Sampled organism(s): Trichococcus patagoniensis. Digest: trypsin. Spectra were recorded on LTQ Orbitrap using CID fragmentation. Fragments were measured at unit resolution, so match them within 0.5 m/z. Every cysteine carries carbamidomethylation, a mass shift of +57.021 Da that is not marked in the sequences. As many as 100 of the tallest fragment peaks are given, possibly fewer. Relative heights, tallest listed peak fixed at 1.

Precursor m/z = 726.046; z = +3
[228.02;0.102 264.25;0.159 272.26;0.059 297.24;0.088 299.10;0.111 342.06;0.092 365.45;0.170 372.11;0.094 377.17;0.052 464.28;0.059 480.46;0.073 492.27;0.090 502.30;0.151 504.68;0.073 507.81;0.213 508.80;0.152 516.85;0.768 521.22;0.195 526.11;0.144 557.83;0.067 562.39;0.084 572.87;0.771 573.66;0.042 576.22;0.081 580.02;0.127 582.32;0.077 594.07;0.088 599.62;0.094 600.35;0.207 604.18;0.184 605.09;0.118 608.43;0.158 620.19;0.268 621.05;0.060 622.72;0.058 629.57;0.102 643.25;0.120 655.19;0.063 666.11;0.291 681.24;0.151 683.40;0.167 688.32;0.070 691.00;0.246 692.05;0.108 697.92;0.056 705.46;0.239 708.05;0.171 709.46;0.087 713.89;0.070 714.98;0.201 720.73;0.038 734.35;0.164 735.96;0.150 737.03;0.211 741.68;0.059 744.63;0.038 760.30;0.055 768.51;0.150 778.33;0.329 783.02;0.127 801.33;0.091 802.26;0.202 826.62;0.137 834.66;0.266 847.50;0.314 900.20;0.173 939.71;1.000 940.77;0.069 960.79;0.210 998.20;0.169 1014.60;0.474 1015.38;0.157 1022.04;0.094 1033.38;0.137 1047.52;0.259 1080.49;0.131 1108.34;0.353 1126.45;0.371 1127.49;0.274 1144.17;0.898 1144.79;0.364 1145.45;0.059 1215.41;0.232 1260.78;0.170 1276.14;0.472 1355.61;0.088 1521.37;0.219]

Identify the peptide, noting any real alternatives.
QAVPLINPQAPFVGTGM[+15.9949]EYK, secure, 99%

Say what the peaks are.
643.25	y5
801.33	y7
900.20	y8
1047.52	y9
572.87	y10++
1215.41	y11
608.43	y11++
720.73	y13++
778.33	y14++
834.66	y15++
939.71	y17++
299.10	b3
516.85	b10++
688.32	b13++
492.27	b5-NH3
1014.60	b10-H2O
507.81	b10-H2O++
708.05	b14-H2O++

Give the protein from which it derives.
DNA-directed RNA polymerase subunit beta (rpoB, A0A2T5IJE2), residues 650 to 669.